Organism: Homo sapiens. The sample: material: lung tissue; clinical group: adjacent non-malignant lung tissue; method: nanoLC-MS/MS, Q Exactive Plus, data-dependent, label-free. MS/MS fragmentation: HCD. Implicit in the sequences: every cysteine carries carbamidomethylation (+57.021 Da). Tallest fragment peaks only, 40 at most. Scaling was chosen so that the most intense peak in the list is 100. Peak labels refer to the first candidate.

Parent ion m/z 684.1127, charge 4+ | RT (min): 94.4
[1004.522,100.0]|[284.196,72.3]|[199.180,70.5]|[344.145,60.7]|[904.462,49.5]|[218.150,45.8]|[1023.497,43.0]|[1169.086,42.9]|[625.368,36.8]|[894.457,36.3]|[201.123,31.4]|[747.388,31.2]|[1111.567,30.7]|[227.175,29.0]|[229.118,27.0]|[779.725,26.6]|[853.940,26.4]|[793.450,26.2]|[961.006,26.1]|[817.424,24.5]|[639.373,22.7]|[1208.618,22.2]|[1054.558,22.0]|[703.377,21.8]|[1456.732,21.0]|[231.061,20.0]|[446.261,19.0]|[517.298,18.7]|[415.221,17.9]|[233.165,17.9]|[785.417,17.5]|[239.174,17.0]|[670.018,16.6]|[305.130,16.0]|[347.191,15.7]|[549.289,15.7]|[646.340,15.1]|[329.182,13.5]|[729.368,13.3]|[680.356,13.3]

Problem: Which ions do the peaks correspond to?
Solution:
m/z 218.15: y2 +AK
m/z 347.19: y3 +E
m/z 446.26: y4 +V
m/z 517.30: y5 +A
m/z 646.34: y6 +E
m/z 747.39: y7 +T
m/z 894.46: y8 +F
m/z 1023.50: y9 +E
m/z 1208.62: y11 +GK
m/z 1456.73: y13 +TF
m/z 785.42: y14++ +L
m/z 853.94: y15++ +H
m/z 904.46: y16++ +T
m/z 961.01: y17++ +L
m/z 1004.52: y18++ +S
m/z 670.02: y18+++
m/z 1111.57: y20++ +DV
m/z 1169.09: y21++ +D
m/z 779.73: y21+++
m/z 817.42: y22+++ +L
m/z 284.20: b3 +GLI
m/z 201.12: y2-NH3
m/z 329.18: y3-H2O
m/z 199.18: internal-LI-CO
m/z 227.18: internal-LI
m/z 229.12: internal-LD
m/z 231.06: internal-DD
m/z 344.15: internal-LDD
m/z 415.22: internal-DVSL

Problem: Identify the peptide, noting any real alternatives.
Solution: GLILDDVSLTHLTFGKEFTEAVEAK, probability 0.99